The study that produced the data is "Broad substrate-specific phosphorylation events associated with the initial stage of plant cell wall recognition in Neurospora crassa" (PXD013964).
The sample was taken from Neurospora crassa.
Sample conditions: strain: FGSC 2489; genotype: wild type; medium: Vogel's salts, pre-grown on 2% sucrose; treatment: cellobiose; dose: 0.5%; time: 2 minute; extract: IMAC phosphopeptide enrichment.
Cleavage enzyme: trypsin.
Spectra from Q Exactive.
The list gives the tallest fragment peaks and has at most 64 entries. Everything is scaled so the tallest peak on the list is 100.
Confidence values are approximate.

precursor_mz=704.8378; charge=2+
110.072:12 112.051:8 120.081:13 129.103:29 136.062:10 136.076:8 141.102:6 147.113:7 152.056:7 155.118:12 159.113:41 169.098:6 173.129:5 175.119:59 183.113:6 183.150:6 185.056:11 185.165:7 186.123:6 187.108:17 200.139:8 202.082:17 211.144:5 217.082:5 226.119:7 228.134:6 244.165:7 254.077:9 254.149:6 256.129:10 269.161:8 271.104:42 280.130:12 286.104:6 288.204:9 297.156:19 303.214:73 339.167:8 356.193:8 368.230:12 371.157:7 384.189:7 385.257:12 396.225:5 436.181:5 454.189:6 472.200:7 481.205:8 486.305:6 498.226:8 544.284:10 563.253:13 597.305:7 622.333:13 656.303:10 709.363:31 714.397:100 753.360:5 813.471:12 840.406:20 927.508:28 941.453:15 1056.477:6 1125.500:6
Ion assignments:
y1: 175.12
b2-17: 185.06
b2: 202.08
b3-98: 271.10
y2: 288.20
y3-17: 368.23
b4-98: 384.19
y3: 385.26
y4: 486.31
b5-98: 498.23
b6-98: 597.31
y6: 714.40
y7: 813.47
y8: 927.51
Possible identities:
1. SNS[Phospho]INVPMTPIR | 0.99
Mass error: +2.1 ppm | Source protein: Calcium-transporting ATPase (nca-2, Q1K6I5) | Order not shown by the fragments: S1-N2, S3-I4, P7-M8